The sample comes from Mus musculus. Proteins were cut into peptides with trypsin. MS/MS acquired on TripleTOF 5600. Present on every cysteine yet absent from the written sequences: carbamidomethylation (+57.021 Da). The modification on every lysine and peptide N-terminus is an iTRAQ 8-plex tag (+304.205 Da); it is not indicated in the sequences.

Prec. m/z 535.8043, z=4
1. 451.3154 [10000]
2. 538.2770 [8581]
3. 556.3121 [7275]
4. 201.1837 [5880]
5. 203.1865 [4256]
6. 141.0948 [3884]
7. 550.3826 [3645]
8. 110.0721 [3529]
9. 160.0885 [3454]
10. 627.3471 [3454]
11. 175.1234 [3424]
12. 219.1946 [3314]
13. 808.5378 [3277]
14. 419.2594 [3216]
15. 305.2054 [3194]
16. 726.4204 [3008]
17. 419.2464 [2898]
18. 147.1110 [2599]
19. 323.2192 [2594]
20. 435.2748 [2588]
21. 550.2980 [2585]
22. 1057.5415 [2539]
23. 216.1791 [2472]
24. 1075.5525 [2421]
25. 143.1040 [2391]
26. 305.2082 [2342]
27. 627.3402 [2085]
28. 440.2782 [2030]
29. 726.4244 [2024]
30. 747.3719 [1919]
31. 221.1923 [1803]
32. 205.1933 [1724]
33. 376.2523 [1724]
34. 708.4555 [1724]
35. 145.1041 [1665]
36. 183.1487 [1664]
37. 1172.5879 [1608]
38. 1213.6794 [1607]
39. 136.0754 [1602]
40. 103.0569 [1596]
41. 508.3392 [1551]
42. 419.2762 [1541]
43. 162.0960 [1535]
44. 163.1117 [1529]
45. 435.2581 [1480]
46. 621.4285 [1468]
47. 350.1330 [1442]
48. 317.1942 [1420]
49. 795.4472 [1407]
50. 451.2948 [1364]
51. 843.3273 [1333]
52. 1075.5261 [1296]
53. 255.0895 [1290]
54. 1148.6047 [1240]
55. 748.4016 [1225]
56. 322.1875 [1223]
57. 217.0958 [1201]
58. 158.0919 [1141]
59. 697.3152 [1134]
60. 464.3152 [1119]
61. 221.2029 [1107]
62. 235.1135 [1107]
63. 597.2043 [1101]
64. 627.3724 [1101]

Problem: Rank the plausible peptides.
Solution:
#1 NHAVSFDPLFSAVK: 99%

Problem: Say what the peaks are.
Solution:
451.3154 y1
538.2770 b7²⁺
556.3121 b2
550.3826 y2
110.0721 H immonium
627.3471 b3
419.2594 b1
726.4204 b4
1057.5415 b7-H2O
1075.5525 b7
708.4555 y4
1172.5879 b8
621.4285 y3
350.1330 int. SFD
795.4472 b5-H2O

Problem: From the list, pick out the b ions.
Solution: b1, b2, b3, b4, b7 and b8.

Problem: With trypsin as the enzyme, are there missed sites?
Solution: There are none.

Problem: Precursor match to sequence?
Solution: Taking 535.8057 as the calculated m/z, the error equals -2.7 ppm.

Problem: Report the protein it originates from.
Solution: N-acetylated-alpha-linked acidic dipeptidase 2 (Naalad2, Q9CZR2), residues 614 to 627.